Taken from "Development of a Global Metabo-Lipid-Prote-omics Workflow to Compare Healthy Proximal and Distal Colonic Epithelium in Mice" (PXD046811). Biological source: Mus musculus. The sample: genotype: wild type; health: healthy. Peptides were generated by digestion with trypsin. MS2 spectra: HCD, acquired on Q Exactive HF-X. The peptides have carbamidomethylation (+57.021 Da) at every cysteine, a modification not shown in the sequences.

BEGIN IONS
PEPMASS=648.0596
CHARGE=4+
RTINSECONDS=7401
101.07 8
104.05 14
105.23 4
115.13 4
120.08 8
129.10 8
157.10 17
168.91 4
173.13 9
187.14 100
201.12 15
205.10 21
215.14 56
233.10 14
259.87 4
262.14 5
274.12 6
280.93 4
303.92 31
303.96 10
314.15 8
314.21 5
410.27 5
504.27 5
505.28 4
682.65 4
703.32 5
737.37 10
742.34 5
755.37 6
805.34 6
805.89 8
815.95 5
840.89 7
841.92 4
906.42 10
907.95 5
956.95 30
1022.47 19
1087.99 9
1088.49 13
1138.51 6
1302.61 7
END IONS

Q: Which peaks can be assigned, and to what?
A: 262.14: y2 +DK, 504.27: y4 +LE, 755.37: y6 +NH, 1302.61: y11, 840.89: y15(2+), 906.42: y16(2+) +M, 956.95: y17(2+) +T, 1022.47: y18(2+) +M, 1087.99: y19(2+) +M, 1138.51: y20(2+) +T, 215.14: b2 +TL, 314.21: b3 +V, 129.10: y1-18, 737.37: y6-18, 187.14: a2, 173.13: int VT-28, 201.12: int VT, 205.10: int TM-28, 233.10: int TM, 104.05: imm M, 1088.49: y19(2+) isotope

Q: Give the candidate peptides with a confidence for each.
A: {"TLVTMMTMAGHLSESLMNHLEDK": "99%"}

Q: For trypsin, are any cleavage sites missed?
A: Zero.

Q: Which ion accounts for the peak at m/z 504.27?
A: m/z 504.27: y4, the last 4 residues (LEDK), charge 1+.

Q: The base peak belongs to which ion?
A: The ion a2 accounts for m/z 187.14: the first 2 residues (TL), charge 1+, minus CO.